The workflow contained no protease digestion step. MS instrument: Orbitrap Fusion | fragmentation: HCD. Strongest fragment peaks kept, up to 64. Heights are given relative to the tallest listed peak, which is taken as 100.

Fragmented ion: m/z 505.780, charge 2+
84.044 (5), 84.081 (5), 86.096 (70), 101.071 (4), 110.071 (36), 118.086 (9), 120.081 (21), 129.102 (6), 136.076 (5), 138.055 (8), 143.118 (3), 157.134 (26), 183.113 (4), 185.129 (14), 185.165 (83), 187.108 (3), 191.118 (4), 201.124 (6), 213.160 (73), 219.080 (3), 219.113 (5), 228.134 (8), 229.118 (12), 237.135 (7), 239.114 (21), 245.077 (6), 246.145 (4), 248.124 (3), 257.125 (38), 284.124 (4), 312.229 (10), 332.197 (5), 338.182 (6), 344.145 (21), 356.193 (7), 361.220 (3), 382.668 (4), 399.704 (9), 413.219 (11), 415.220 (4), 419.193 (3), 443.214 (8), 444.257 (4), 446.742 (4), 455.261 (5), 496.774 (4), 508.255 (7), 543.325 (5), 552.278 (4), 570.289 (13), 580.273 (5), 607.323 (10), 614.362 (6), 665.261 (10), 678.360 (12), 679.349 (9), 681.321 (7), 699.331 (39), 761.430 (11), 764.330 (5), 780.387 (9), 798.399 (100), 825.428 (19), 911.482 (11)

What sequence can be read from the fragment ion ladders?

In neutral form, the 2+ precursor at m/z 505.780 has a mass of 1009.545 Da.

y ladder, read from the C-terminal end, beginning with water plus a proton (19.018):
y2 257.125: +238.107 = maybe H + T; order not shown
y3 356.193: +99.068 = V
y4 455.261: +99.068 = V
y5 570.289: +115.028 = D
y6 699.331: +129.042 = E
y7 798.399: +99.068 = V
y8 911.482: +113.083 = L/I
From the last y ion up to MH+: 99.07 = V

Series: b; read from: N-terminus; start: a proton (1.007):
b2 213.160: +212.153 = maybe L/I + V; order not shown
b3 312.229: +99.069 = V

That gives VLVEDVV<238.107>; these steps do not settle the rest. Read L as L or I.

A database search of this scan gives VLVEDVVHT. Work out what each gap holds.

238.107: HT, 238.107 by calculation
The whole peptide comes to 1009.544 Da, against 1009.545 measured.

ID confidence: 0.99
Fragment assignments: 84.044 is imm E-18, 86.096 is imm L/I, 110.071 is imm H, 185.165 is a2, 201.124 is int. VE-28, 213.160 is b2, 228.134 is y4(2+), 229.118 is int. VE, 237.135 is int. VH, 239.114 is y2-18, 245.077 is int. ED, 257.125 is y2, 312.229 is b3, 338.182 is y3-18, 344.145 is int. VED, 356.193 is y3, 399.704 is y7(2+), 443.214 is int. VEDV, 455.261 is y4, 496.774 is precursor-18(2+), 552.278 is y5-18, 570.289 is y5, 681.321 is y6-18, 699.331 is y6, 780.387 is y7-18, 798.399 is y7, 911.482 is y8
Likely interfering peptide: AIFAVM(ox)SRV, charge 2, m/z 505.28; its peaks: 118.086 is y1, 185.129 is b2, 332.197 is b3, 361.220 is y3, 508.255 is y4, 607.323 is y5, 678.360 is y6, 825.428 is y7